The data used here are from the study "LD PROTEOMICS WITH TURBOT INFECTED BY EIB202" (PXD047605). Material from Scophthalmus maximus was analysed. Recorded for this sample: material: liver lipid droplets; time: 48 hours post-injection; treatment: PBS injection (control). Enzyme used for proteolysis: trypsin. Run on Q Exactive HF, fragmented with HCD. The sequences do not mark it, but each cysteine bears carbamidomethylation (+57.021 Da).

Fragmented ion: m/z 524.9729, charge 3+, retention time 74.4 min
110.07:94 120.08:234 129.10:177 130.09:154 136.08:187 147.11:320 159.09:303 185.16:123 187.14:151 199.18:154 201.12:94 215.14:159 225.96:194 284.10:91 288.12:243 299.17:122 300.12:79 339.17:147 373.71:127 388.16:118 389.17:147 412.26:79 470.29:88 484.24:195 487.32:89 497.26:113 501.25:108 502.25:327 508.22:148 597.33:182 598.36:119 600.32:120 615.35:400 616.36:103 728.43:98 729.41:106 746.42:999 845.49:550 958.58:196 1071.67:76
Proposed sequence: ITSEALLVMQQLVK, confident, 99%
Error: +0.8 ppm | Bonds covered: 7 of 13 | Precursor neutral mass: 1571.897 Da | Order taken from the database: I1-T2, S3-A5, M9-Q10, Q11-V13
Ion assignments: [(129.10, "y(1)-H2O+"), (130.09, "y(1)-NH3+"), (147.11, "y(1)+"), (187.14, "a(2)+"), (215.14, "b(2)+"), (288.12, "internal SEA"), (373.71, "y(6)++"), (388.16, "internal MQQ"), (389.17, "internal TSEA"), (470.29, "y(4)-NH3+"), (484.24, "b(5)-H2O+"), (487.32, "y(4)+"), (501.25, "internal MQQL"), (502.25, "b(5)+"), (597.33, "b(6)-H2O+"), (598.36, "y(5)-NH3+"), (728.43, "b(7)+"), (729.41, "y(6)-NH3+"), (746.42, "y(6)+"), (845.49, "y(7)+"), (958.58, "y(8)+"), (1071.67, "y(9)+")]